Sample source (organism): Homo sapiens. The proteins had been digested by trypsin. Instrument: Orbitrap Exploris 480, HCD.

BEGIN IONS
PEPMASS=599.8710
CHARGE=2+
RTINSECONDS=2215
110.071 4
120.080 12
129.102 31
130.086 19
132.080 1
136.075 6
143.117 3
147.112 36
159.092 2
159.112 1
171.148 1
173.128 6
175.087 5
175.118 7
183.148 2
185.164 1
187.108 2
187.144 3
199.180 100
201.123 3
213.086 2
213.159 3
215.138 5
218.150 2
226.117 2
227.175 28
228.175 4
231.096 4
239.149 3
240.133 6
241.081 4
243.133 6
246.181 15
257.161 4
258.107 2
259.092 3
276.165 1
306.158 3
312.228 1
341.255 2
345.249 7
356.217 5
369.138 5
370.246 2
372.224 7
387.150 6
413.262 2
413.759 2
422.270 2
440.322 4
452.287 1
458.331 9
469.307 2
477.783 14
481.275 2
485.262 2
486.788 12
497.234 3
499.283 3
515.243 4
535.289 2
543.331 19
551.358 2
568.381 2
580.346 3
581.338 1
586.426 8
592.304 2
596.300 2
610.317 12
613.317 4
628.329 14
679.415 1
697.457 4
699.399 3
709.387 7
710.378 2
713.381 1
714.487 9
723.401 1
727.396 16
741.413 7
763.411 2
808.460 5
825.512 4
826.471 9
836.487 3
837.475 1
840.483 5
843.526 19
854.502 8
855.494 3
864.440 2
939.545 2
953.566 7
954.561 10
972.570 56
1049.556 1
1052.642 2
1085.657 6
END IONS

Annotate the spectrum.
y(1) = 147.112, y(2) = 246.181, y(3) = 345.249, y(4) = 458.331, y(5) = 586.426, y(6) = 714.487, y(7) = 843.526, y(7)^2+ = 422.270, y(8) = 972.570, y(8)^2+ = 486.788, y(9) = 1085.657, y(9)^2+ = 543.331, b(2) = 227.175, b(3) = 356.217, b(4) = 485.262, b(5) = 613.317, b(6) = 741.413, b(7) = 854.502, b(8) = 953.566, b(9) = 1052.642, y(1)-H2O = 129.102, y(1)-NH3 = 130.086, y(4)-H2O = 440.322, y(6)-NH3 = 697.457, y(7)-H2O = 825.512, y(7)-H2O^2+ = 413.262, y(7)-NH3^2+ = 413.759, y(8)-H2O = 954.561, y(8)-H2O^2+ = 477.783, b(6)-H2O = 723.401, b(7)-H2O = 836.487, b(7)-NH3 = 837.475, a(2) = 199.180, internal IV-CO = 185.164, internal IV = 213.159, internal IE-CO = 215.138, internal EE-CO = 231.096, internal EE-H2O = 241.081, internal IE = 243.133, internal QK = 257.161, internal EQ = 258.107, internal EE = 259.092, internal IVV = 312.228, internal KIV = 341.255, internal EEQ-H2O = 369.138, internal QKI = 370.246, internal EEQ = 387.150, internal EQKI = 499.283, internal EEQK = 515.243

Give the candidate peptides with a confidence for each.
LIEEQKIVVK (prob. 0.99)

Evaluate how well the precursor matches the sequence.
The m/z should be 599.8739 in theory, so the error is -4.9 ppm.

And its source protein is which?
Large ribosomal subunit protein eL34 (RPL34, P49207), residues 96 to 105.

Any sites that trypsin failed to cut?
1 found, after K6.